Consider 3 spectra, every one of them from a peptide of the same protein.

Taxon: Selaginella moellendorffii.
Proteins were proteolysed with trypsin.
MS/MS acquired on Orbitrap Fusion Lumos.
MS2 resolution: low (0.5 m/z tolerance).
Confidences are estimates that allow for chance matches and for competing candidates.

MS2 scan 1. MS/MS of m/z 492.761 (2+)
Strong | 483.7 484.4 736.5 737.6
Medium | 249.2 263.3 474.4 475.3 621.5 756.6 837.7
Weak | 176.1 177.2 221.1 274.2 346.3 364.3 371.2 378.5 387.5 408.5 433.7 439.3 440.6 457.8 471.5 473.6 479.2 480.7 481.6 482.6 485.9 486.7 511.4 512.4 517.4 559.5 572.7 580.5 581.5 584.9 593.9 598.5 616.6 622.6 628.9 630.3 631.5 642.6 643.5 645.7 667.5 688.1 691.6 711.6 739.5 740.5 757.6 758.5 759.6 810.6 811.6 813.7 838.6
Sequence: FTDFSLVR [near certain, 99%]
Fragment matches: 221.1 a2, 249.2 b2, 346.3 b3-H2O, 364.3 b3, 387.5 y3, 474.4 y4, 483.7 parent-H2O 2+, 511.4 b4, 512.4 b4 iso1, 598.5 b5, 621.5 y5, 622.6 y5 iso1, 711.6 b6, 736.5 y6, 737.6 y6 iso1, 810.6 b7, 837.7 y7, 838.6 y7 iso1

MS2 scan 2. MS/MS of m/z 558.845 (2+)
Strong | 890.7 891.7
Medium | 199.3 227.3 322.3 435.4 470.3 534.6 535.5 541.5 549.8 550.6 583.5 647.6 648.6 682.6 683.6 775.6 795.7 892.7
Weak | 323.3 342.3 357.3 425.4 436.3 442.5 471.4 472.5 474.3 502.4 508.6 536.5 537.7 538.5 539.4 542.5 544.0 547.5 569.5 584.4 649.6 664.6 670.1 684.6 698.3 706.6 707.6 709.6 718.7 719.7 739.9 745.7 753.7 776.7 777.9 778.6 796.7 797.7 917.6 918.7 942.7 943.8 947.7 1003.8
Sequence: LIDGALVLFR [near certain, 99%]
Fragment matches: 199.3 a2, 227.3 b2, 322.3 y2, 342.3 b3, 435.4 y3, 470.3 b5, 471.4 b5 iso1, 502.4 y9 2+, 534.6 y4, 535.5 y4 iso1, 549.8 parent-H2O 2+, 583.5 b6, 584.4 b6 iso1, 647.6 y5, 648.6 y5 iso1, 664.6 b7-H2O, 682.6 b7, 683.6 b7 iso1, 718.7 y6, 719.7 y6 iso1, 775.6 y7, 776.7 y7 iso1, 795.7 b8, 796.7 b8 iso1, 890.7 y8, 942.7 b9, 1003.8 y9

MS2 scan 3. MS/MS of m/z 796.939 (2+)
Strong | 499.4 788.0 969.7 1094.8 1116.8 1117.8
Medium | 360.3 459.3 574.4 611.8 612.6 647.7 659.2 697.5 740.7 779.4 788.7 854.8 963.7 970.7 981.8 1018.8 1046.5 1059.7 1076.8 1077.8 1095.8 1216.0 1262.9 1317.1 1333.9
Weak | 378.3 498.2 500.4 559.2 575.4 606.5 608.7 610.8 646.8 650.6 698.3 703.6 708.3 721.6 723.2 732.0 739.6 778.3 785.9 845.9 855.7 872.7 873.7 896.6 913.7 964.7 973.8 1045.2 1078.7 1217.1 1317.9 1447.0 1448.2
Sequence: IYTVFDNQLPAALK [near certain, 99%]
Fragment matches: 360.3 b3-H2O, 378.3 b3, 459.3 b4-H2O, 499.4 y5, 500.4 y5 iso1, 559.2 y10 2+, 606.5 b5-H2O, 608.7 y11 2+, 612.6 y6, 659.2 y12 2+, 721.6 b6-H2O, 739.6 b6, 740.7 y7, 788.0 parent-H2O 2+, 854.8 y8, 855.7 y8 iso1, 963.7 b8-H2O, 969.7 y9, 970.7 y9 iso1, 981.8 b8, 1076.8 b9-H2O, 1077.8 b9-NH3, 1078.7 b9-NH3 iso1, 1094.8 b9, 1095.8 b9 iso1, 1116.8 y10, 1117.8 y10 iso1, 1216.0 y11, 1217.1 y11 iso1, 1262.9 b11, 1333.9 b12, 1447.0 b13, 1448.2 b13 iso1

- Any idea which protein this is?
  Uncharacterized protein DL1A-1 (DL1A-1, D8SVZ5).

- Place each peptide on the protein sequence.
  FTDFSLVR (99-106), IYTVFDNQLPAALK (362-375), LIDGALVLFR (412-421).

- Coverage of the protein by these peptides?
  Together they cover 32 out of 612 residues (5%).